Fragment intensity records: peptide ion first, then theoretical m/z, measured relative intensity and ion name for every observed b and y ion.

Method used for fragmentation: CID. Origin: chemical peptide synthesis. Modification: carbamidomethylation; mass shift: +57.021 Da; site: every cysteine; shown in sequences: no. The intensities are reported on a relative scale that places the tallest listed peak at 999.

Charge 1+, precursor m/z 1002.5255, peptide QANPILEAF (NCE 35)
	314.146:21 (b3)
	366.166:28 (y3)
	411.199:8 (b4)
	479.250:242 (y4)
	524.283:231 (b5)
	592.334:58 (y5)
	637.367:158 (b6)
	689.387:371 (y6)
	766.409:424 (b7)
	803.430:102 (y7)
	837.446:999 (b8)
	874.467:4 (y8)

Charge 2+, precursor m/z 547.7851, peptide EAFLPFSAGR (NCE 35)
	175.119:3 (y1)
	201.087:24 (b2)
	232.140:21 (y2)
	269.143:2 (y5++)
	303.178:35 (y3)
	317.669:90 (y6++)
	348.155:117 (b3)
	374.211:37 (y7++)
	390.210:56 (y4)
	447.745:25 (y8++)
	461.239:194 (b4)
	483.264:3 (y9++)
	537.278:31 (y5)
	558.292:4 (b5)
	634.331:999 (y6)
	705.361:7 (b6)
	747.415:108 (y7)
	792.393:6 (b7)
	863.430:7 (b8)
	894.483:69 (y8)
	920.451:2 (b9)
	965.520:1 (y9)

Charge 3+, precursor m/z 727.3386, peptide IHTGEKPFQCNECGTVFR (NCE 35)
	205.113:1 (b4++)
	251.150:140 (b2)
	290.166:37 (y5++)
	322.187:16 (y2)
	333.682:1 (b6++)
	352.198:20 (b3)
	370.181:4 (y6++)
	382.208:1 (b7++)
	409.219:3 (b4)
	421.256:13 (y3)
	434.703:2 (y7++)
	455.743:3 (b8++)
	519.772:5 (b9++)
	522.303:6 (y4)
	538.262:8 (b5)
	571.740:9 (y9++)
	579.325:36 (y5)
	635.769:9 (y10++)
	656.809:16 (b11++)
	666.357:11 (b6)
	709.303:69 (y11++)
	721.330:242 (b12++)
	739.356:64 (y6)
	757.829:18 (y12++)
	801.345:8 (b13++)
	821.877:56 (y13++)
	829.856:5 (b14++)
	868.398:27 (y7)
	880.380:7 (b15++)
	886.398:17 (y14++)
	910.478:8 (b8)
	914.909:390 (y15++)
	929.914:6 (b16++)
	965.433:999 (y16++)
	982.441:24 (y8)
	1003.448:14 (b17++)
	1033.962:2 (y17++)
	1038.537:6 (b9)
	1142.472:31 (y9)
	1198.567:2 (b10)
	1270.530:6 (y10)
	1417.599:1 (y11)
	1441.653:1 (b12)
	1514.651:16 (y12)

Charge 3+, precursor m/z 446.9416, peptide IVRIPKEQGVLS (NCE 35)
	185.134:20 (b3++)
	213.160:24 (b2)
	219.134:94 (y2)
	241.676:1 (b4++)
	290.202:2 (b5++)
	318.202:2 (y3)
	354.250:11 (b6++)
	369.261:34 (b3)
	375.224:9 (y4)
	380.714:1 (y7++)
	418.771:63 (b7++)
	429.240:31 (y8++)
	482.345:87 (b4)
	482.801:87 (b8++)
	503.282:2 (y5)
	511.311:48 (b9++)
	560.846:570 (b10++)
	563.833:40 (y10++)
	579.398:5 (b5)
	613.367:19 (y11++)
	617.388:999 (b11++)
	632.325:1 (y6)
	707.493:5 (b6)
	760.420:1 (y7)
	836.535:2 (b7)
	857.473:1 (y8)
	964.594:1 (b8)
	1021.615:17 (b9)
	1120.684:1 (b10)

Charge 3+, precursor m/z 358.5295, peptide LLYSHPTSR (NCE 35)
	175.119:3 (y1)
	182.103:1 (y3++)
	227.175:153 (b2)
	230.629:31 (y4++)
	262.151:2 (y2)
	299.159:74 (y5++)
	307.668:4 (b5++)
	342.675:47 (y6++)
	363.199:3 (y3)
	390.239:4 (b3)
	406.719:6 (b7++)
	424.206:999 (y7++)
	450.235:1 (b8++)
	460.251:36 (y4)
	477.271:1 (b4)
	480.749:218 (y8++)
	597.310:5 (y5)
	614.330:5 (b5)
	684.342:1 (y6)

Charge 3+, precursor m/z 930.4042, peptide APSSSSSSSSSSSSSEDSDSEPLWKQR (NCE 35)
	303.178:24 (y2)
	343.161:14 (b4)
	414.248:191 (y6++)
	430.193:30 (b5)
	431.272:105 (y3)
	478.769:9 (y7++)
	517.225:16 (b6)
	522.285:203 (y8++)
	579.799:23 (y9++)
	604.257:21 (b7)
	617.352:160 (y4)
	623.315:139 (y10++)
	680.828:65 (y11++)
	691.289:19 (b8)
	730.436:44 (y5)
	778.321:28 (b9)
	788.866:66 (y13++)
	827.489:399 (y6)
	832.382:78 (y14++)
	865.353:34 (b10)
	875.898:121 (y15++)
	919.414:122 (y16++)
	952.385:9 (b11)
	956.531:54 (y7)
	962.930:155 (y17++)
	1006.446:372 (y18++)
	1039.417:22 (b12)
	1043.563:109 (y8)
	1049.962:565 (y19++)
	1093.478:640 (y20++)
	1126.449:14 (b13)
	1136.994:668 (y21++)
	1158.590:58 (y9)
	1180.510:999 (y22++)
	1213.481:15 (b14)
	1224.026:623 (y23++)
	1244.017:16 (b25++)
	1245.622:132 (y10)
	1267.542:220 (y24++)
	1300.514:12 (b15)
	1308.047:41 (b26++)
	1311.058:941 (y25++)
	1359.584:36 (y26++)
	1360.649:61 (y11)
	1429.556:17 (b16)
	1489.692:22 (y12)
	1544.583:53 (b17)
	1576.724:11 (y13)
	1631.615:9 (b18)
	1663.756:7 (y14)
	1746.642:55 (b19)
	1750.788:4 (y15)
	1833.674:4 (b20)
	1962.717:32 (b21)

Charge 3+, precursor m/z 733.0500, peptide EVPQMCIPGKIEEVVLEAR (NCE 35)
	229.118:28 (b2)
	246.156:46 (y2)
	294.179:9 (y5++)
	326.171:9 (b3)
	375.199:115 (y3)
	408.235:12 (y7++)
	454.230:16 (b4)
	488.283:211 (y4)
	529.298:20 (y9++)
	570.781:10 (b10++)
	585.270:46 (b5)
	587.351:205 (y5)
	593.346:41 (y10++)
	621.856:37 (y11++)
	627.323:170 (b11++)
	670.383:629 (y12++)
	686.420:86 (y6)
	726.925:32 (y13++)
	745.301:52 (b6)
	756.365:32 (b13++)
	805.899:84 (b14++)
	806.940:207 (y14++)
	815.462:131 (y7)
	855.434:77 (b15++)
	858.385:88 (b7)
	872.460:190 (y15++)
	911.976:113 (b16++)
	936.490:43 (y16++)
	944.505:106 (y8)
	955.438:27 (b8)
	976.497:93 (b17++)
	985.016:999 (y17++)
	1012.016:24 (b18++)
	1034.550:15 (y18++)
	1057.589:44 (y9)
	1140.554:3 (b10)
	1185.684:2 (y10)
	1242.705:7 (y11)
	1253.638:112 (b11)
	1339.758:4 (y12)
	1382.681:2 (b12)
	1511.723:2 (b13)
	1612.873:1 (y14)

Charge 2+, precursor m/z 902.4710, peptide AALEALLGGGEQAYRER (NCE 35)
	256.166:7 (b3)
	304.162:38 (y2)
	385.208:82 (b4)
	456.245:138 (b5)
	460.263:24 (y3)
	504.746:17 (y8++)
	533.257:36 (y9++)
	561.768:49 (y10++)
	569.329:187 (b6)
	618.310:88 (y11++)
	623.326:46 (y4)
	674.852:87 (y12++)
	682.413:63 (b7)
	694.363:55 (y5)
	710.371:999 (y13++)
	739.435:29 (b8)
	774.892:55 (y14++)
	796.456:29 (b9)
	815.415:2 (b16++)
	822.422:315 (y6)
	831.434:99 (y15++)
	853.478:30 (b10)
	866.952:58 (y16++)
	951.464:20 (y7)
	982.520:37 (b11)
	1008.486:40 (y8)
	1065.507:61 (y9)
	1110.579:16 (b12)
	1122.529:228 (y10)
	1181.616:16 (b13)
	1235.613:84 (y11)
	1344.679:16 (b14)
	1348.697:36 (y12)
	1419.734:21 (y13)
	1500.781:65 (b15)
	1548.776:8 (y14)
	1629.823:265 (b16)